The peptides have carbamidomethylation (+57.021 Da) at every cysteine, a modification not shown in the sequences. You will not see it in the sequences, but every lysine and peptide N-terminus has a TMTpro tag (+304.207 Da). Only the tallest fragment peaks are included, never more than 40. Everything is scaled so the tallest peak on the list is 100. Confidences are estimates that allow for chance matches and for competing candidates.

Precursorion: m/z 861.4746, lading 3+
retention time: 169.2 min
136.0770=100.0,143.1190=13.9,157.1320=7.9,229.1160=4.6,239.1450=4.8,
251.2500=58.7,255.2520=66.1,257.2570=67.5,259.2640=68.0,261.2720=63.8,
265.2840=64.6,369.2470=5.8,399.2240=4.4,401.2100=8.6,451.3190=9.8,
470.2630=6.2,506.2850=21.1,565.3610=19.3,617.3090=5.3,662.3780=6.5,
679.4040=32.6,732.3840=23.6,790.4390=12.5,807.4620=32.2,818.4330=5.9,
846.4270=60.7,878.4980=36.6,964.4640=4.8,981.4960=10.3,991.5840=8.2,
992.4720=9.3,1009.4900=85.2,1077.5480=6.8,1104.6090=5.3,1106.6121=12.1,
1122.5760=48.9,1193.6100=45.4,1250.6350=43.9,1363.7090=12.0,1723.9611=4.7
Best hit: NSPENYLAGLLDLAQNNK (confident, 99%)
Modifications: only the fixed ones; Formula: C101[13C]14H186N26[15N]4O36; Theoretical neutral mass: 2581.3997 Da; Explained intensity: 58%; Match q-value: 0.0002; Order not shown by the fragments: N1-S2, P3-E4
Interpreted peaks:
- 136.08: immonium Y
- 229.12: LD internal
- 399.22: GLLD internal
- 451.32: y1
- 506.29: b2
- 565.36: y2
- 662.38: y3-NH3
- 679.40: y3
- 732.38: b4
- 790.44: y4-NH3
- 807.46: y4
- 818.43: a5
- 846.43: b5
- 878.50: y5
- 981.50: a6
- 991.58: y6
- 992.47: b6-NH3
- 1009.49: b6
- 1106.61: y7
- 1122.58: b7
- 1193.61: b8
- 1250.64: b9
- 1363.71: b10

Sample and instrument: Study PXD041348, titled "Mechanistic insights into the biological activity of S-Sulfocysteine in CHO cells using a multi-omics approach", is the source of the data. Material from Cricetulus griseus was analysed. Conditions of this sample: run type: fraction series; strain: CHO-K1 GS; material: cells; extract: tryptic peptides, high pH reversed-phase fraction; fraction: fraction 3. enzyme=trypsin. Mass spectrometer used: timsTOF Pro.